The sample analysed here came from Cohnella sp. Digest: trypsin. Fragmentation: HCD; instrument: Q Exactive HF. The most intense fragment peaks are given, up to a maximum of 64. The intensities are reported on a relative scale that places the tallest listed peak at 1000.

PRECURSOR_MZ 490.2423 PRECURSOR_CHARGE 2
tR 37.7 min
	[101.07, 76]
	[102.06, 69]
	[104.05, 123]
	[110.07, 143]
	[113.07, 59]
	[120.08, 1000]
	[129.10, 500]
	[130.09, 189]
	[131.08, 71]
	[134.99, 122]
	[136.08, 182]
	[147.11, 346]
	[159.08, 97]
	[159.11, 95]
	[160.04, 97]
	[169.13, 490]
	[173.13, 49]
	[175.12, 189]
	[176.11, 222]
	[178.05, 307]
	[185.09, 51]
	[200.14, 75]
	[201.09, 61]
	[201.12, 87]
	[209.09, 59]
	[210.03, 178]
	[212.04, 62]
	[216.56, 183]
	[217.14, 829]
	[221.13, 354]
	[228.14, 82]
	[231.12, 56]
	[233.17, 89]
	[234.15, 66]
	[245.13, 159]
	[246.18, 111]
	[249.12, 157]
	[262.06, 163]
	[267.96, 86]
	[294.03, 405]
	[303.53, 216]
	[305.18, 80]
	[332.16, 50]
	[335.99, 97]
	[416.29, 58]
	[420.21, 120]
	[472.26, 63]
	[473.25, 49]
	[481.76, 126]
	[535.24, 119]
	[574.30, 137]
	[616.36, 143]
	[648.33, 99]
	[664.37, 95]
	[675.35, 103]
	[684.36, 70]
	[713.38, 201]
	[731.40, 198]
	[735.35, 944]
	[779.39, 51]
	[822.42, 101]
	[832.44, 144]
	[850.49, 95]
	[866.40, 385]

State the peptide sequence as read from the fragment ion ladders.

With a charge of 2+, the precursor at m/z 490.2423 amounts to 978.470 Da as a neutral molecule.

y series, reading in from the C-terminus, initial value water plus a proton (19.018):
y1 147.11: +128.09 = K
y2 234.15: +87.04 = S
y3 305.18: +71.03 = A
y4 420.21: +115.03 = D
y5 535.24: +115.03 = D
y6 648.33: +113.09 = L/I
y7 735.35: +87.02 = S
y8 866.40: +131.05 = M
From the last y ion up to MH+: 113.08 = L/I

b ladder as read from the N-terminus, with a proton (1.007) as the base:
b2 245.13: +244.12 = a gap that fits F + P, or L/I + M (order open)
b3 332.16: +87.03 = S

matched_peptide = IMSLDDASK; calculated_mass = 978.469 Da. The ladders do not distinguish L from I.

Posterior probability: 99%
Identified fragments: 735.35 = y7+, 217.14 = a2+, 129.10 = y1-H2O+, 866.40 = y8+, 147.11 = y1+, 130.09 = y1-NH3+, 245.13 = b2+, 104.05 = immonium M, 420.21 = y4+, 535.24 = y5+, 648.33 = y6+, 305.18 = y3+, 234.15 = y2+, 332.16 = b3+